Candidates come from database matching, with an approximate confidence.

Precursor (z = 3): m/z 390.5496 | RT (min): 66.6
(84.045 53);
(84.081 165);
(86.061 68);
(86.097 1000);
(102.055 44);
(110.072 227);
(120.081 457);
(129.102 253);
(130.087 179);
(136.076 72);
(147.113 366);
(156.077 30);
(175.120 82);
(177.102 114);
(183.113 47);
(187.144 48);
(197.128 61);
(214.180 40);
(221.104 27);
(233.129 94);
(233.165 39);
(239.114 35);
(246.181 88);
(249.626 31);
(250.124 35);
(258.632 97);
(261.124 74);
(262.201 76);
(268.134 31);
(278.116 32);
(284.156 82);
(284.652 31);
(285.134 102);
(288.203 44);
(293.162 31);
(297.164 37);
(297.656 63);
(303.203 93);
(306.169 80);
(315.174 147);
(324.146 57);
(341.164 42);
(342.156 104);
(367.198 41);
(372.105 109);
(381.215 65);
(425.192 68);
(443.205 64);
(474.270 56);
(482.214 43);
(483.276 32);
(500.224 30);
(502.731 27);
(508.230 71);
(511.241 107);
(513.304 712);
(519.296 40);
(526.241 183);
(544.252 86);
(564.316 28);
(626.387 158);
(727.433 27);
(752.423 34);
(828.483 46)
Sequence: GFHTTID[-18.0106]IGVK
Reliability: probable, 90%
Alternatives: nothing close
Modified residues: dehydration on D7 | Precursor mass error: +2.5 ppm | Cleavages seen: 8 of 10 | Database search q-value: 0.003 | Protein: Calponin-3 (CNN3, Q15417) | Location: 133-143 | Organism: Homo sapiens | Neutral mass: 1168.627 Da | Order taken from the database: G1-F2, D7-I8
Assigned peaks:
(84.045 53) "unknown";
(84.081 165) "imm(K-NH3)";
(86.061 68) "unknown";
(86.097 1000) "imm(L/I)";
(102.055 44) "unknown";
(110.072 227) "imm(H)";
(120.081 457) "imm(F)";
(129.102 253) "y1-H2O";
(130.087 179) "y1-NH3";
(136.076 72) "unknown";
(147.113 366) "y1";
(156.077 30) "unknown";
(175.120 82) "unknown";
(177.102 114) "a2";
(183.113 47) "unknown";
(187.144 48) "unknown";
(197.128 61) "unknown";
(214.180 40) "unknown";
(221.104 27) "int HT-H2O";
(233.129 94) "unknown";
(233.165 39) "unknown";
(239.114 35) "int HT";
(246.181 88) "y2";
(249.626 31) "unknown";
(250.124 35) "unknown";
(258.632 97) "unknown";
(261.124 74) "unknown";
(262.201 76) "unknown";
(268.134 31) "unknown";
(278.116 32) "unknown";
(284.156 82) "unknown";
(284.652 31) "unknown";
(285.134 102) "int FH";
(288.203 44) "unknown";
(293.162 31) "unknown";
(297.164 37) "unknown";
(297.656 63) "unknown";
(303.203 93) "y3";
(306.169 80) "unknown";
(315.174 147) "unknown";
(324.146 57) "b3-H2O";
(341.164 42) "unknown";
(342.156 104) "b3";
(367.198 41) "int D[-18.0106]IGV";
(372.105 109) "unknown";
(381.215 65) "int ID[-18.0106]IG";
(425.192 68) "b4-H2O";
(443.205 64) "b4";
(474.270 56) "y9-H2O^2";
(482.214 43) "unknown";
(483.276 32) "y9^2";
(500.224 30) "unknown";
(502.731 27) "unknown";
(508.230 71) "unknown";
(511.241 107) "unknown";
(513.304 712) "y5";
(519.296 40) "unknown";
(526.241 183) "b5-H2O";
(544.252 86) "b5";
(564.316 28) "unknown";
(626.387 158) "y6";
(727.433 27) "y7";
(752.423 34) "unknown";
(828.483 46) "y8"

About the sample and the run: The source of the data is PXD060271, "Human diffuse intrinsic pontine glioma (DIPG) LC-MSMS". The sample comes from Homo sapiens. Conditions of this sample: material: cells; extract: anti-Flag immunoprecipitation. Proteolysis was carried out with trypsin. MS2 spectra: HCD, acquired on Q Exactive HF.